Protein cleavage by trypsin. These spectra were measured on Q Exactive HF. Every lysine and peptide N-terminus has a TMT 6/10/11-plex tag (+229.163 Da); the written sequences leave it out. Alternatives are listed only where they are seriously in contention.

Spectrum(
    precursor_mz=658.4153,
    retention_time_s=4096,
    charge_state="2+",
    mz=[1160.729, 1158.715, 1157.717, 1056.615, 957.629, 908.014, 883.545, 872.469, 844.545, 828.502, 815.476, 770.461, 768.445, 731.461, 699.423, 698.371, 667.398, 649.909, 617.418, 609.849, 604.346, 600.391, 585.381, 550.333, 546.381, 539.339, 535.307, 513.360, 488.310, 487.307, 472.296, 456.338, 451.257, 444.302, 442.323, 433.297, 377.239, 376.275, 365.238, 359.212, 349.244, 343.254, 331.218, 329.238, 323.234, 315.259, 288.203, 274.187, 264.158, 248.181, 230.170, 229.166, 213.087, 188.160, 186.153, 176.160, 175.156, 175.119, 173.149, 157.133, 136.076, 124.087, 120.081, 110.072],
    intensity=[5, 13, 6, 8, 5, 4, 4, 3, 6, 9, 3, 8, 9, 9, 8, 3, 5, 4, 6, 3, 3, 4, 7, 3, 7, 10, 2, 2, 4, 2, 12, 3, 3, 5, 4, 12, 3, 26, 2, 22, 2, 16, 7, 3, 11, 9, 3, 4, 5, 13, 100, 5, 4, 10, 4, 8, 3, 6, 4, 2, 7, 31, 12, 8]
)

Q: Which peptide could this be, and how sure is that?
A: EILNALGK, probability 99%

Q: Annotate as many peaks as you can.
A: 376.275 -> y1, 433.297 -> y2, 546.381 -> y3, 617.418 -> y4, 731.461 -> y5, 844.545 -> y6, 957.629 -> y7, 359.212 -> b1, 472.296 -> b2, 585.381 -> b3, 699.423 -> b4, 770.461 -> b5, 883.545 -> b6, 600.391 -> y4-NH3, 331.218 -> a1, 444.302 -> a2, 649.909 -> parent-NH3^2+, 230.170 -> tag ion

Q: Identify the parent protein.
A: Amine oxidase [flavin-containing] A (MAOA, Q5NU32), residues 458 to 465.

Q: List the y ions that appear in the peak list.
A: y1, y2, y3, y4, y5, y6 and y7.

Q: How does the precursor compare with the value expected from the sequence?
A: By calculation the m/z is 658.4211, which means an error of -8.8 ppm.